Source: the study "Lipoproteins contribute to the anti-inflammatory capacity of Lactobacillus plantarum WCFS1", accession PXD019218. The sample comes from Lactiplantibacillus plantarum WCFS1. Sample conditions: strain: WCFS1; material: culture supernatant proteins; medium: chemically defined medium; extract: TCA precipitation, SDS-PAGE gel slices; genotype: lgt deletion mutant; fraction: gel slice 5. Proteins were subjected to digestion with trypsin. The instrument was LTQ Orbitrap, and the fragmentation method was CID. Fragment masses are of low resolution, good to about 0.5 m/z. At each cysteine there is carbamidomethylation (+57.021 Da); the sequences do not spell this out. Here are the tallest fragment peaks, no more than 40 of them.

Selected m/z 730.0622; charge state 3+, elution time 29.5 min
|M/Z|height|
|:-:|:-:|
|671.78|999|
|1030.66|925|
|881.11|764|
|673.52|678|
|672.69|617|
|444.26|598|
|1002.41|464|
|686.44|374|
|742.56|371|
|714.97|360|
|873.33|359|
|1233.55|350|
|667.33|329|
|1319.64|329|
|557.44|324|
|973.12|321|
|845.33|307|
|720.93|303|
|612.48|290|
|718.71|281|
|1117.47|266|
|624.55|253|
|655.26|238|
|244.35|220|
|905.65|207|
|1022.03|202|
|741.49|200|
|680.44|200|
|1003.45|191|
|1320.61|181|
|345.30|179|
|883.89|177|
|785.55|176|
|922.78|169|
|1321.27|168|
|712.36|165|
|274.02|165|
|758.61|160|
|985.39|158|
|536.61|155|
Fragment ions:
244.35 → b2
274.02 → y2
345.30 → y3
444.26 → y4
536.61 → b10++
557.44 → y5
612.48 → b6
671.78 → y6
714.97 → b13-H2O++
741.49 → b7
742.56 → y7
845.33 → y15++
873.33 → b16++
881.11 → y16++
905.65 → y8
922.78 → b17++
973.12 → y18++
1002.41 → y9
1003.45 → y9 13C
1030.66 → y19++
1117.47 → y10
1319.64 → y12
1320.61 → y12 13C
Candidate: KDAIALEKSDS[Formyl]PYANIVAVR
ID confidence: leaning, 65%
Alternatives: KDAIALEKS[Formyl]DSPYANIVAVR - doubtful, 20%